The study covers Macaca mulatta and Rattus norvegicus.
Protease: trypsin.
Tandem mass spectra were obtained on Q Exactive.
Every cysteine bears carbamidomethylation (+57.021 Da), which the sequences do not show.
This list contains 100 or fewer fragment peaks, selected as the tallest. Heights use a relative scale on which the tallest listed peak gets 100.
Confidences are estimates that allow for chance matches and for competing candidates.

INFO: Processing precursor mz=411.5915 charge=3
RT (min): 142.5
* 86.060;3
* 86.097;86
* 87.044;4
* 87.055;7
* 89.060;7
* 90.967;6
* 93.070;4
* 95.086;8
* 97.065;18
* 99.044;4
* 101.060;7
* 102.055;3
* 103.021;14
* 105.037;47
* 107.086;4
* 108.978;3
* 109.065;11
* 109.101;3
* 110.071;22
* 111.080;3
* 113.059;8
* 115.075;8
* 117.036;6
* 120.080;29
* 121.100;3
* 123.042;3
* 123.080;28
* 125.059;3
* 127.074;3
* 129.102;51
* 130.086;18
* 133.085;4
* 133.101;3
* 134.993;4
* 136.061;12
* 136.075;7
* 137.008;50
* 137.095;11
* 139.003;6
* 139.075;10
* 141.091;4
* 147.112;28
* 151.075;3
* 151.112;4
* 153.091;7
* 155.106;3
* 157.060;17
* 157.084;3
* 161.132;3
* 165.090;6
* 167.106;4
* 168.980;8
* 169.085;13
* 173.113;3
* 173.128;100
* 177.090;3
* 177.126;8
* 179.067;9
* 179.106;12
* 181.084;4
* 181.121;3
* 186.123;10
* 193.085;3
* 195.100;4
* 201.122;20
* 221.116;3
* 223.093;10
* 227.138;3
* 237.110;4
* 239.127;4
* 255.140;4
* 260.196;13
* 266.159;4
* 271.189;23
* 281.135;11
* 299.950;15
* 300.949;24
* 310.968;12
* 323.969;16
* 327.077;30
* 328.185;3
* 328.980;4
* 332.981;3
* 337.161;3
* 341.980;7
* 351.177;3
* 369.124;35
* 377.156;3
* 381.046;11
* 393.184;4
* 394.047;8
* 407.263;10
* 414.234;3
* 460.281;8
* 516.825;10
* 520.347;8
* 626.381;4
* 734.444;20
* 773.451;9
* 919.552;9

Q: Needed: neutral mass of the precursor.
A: 1231.753 Da, where the mass equals 3 times (m/z − 1.00728).

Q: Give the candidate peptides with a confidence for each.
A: SLLGKDVLFLK [99%]

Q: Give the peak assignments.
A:
ion	m/z
y1	147.112
y2	260.196
y3	407.263
y4	520.347
y6	734.444
y8	919.552
y8++	460.281
y9++	516.825
b2	201.122
y1-H2O	129.102
y1-NH3	130.086
a2	173.128
internal DVL	328.185
internal LGKD	414.234
imm. L/I	86.097
imm. F	120.080